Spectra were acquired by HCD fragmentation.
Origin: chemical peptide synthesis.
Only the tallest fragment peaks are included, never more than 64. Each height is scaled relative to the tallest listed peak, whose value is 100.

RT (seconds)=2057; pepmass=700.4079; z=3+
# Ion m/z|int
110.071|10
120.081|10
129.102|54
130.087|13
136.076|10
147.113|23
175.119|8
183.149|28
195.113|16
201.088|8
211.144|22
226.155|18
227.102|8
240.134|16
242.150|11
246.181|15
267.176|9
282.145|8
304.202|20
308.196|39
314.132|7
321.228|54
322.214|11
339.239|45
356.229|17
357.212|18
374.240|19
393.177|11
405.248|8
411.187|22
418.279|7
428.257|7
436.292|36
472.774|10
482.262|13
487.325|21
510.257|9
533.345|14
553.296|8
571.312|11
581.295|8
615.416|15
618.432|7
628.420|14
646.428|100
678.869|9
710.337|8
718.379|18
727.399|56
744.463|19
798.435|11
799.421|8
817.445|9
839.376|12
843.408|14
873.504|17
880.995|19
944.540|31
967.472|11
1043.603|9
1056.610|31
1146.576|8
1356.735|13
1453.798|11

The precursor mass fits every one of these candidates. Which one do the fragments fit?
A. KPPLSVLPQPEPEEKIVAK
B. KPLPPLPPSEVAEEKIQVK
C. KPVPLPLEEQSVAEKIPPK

B: KPLPPLPPSEVAEEKIQVK.

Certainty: near certain
Matched peaks: y_1-H2O (129.102) | y_1-NH3 (130.087) | y_1 (147.113) | int(PL-CO) (183.149) | int(PP) (195.113) | int(AE) (201.088) | int(PL) (211.144) | b_2 (226.155) | int(IQ) (242.150) | y_2 (246.181) | b_5^2+ (267.176) | int(PPS) (282.145) | int(PLP) (308.196) | int(PSE) (314.132) | b_3-H2O (321.228) | b_3-NH3 (322.214) | b_3 (339.239) | y_3-H2O (356.229) | y_3-NH3 (357.212) | y_3 (374.240) | int(PLPP) (405.248) | int(PPSE) (411.187) | b_4-H2O (418.279) | b_4 (436.292) | y_8^2+ (472.774) | y_4 (487.325) | int(PPSEV) (510.257) | b_5 (533.345) | int(PPSEVA) (581.295) | y_5 (615.416) | a_6 (618.432) | b_6-H2O (628.420) | b_6 (646.428) | y_12^2+ (678.869) | y_13^2+ (727.399) | y_6 (744.463) | b_15-NH3^2+ (798.435) | y_7 (873.504) | y_16^2+ (880.995) | y_8 (944.540) | y_9 (1043.603) | b_10 (1056.610) | y_12 (1356.735) | y_13 (1453.798)